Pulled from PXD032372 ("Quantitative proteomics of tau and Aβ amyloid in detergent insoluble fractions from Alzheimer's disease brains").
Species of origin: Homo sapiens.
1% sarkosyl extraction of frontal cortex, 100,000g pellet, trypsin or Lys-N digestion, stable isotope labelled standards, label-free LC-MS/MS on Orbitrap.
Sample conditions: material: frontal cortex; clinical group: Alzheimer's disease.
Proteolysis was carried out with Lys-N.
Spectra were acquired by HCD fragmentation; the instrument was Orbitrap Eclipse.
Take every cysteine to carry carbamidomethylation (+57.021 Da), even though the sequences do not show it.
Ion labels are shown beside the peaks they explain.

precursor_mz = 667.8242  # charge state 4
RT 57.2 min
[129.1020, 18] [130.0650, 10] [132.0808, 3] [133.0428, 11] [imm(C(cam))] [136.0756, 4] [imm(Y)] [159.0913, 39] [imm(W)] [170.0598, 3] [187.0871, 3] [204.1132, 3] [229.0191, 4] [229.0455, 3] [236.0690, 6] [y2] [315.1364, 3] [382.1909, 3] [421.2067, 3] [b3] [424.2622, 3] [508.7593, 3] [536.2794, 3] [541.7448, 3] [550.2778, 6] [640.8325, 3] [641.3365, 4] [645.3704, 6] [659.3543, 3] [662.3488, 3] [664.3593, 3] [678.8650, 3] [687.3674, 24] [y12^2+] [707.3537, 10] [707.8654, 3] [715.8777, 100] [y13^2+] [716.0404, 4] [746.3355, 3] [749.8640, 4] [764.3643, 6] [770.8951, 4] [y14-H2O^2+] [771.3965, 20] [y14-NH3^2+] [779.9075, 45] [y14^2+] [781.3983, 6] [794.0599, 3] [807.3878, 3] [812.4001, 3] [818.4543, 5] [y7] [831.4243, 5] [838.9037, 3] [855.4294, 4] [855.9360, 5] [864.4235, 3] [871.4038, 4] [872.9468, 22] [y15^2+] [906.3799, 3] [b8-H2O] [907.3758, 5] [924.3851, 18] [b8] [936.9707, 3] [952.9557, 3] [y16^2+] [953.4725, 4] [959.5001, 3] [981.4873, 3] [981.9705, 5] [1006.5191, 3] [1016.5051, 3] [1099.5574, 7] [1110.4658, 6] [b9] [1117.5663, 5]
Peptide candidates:
  KYEQGTGCWQGPNRSTTVRLLCG 0.99
Mods: only the fixed ones; Elemental formula: C112H178N36O36S2; Share of listed intensity explained: 60%; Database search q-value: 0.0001; Protein: Glucosidase 2 subunit beta (PRKCSH, P14314); Residues: 464-486; Measured neutral mass: 2667.268 Da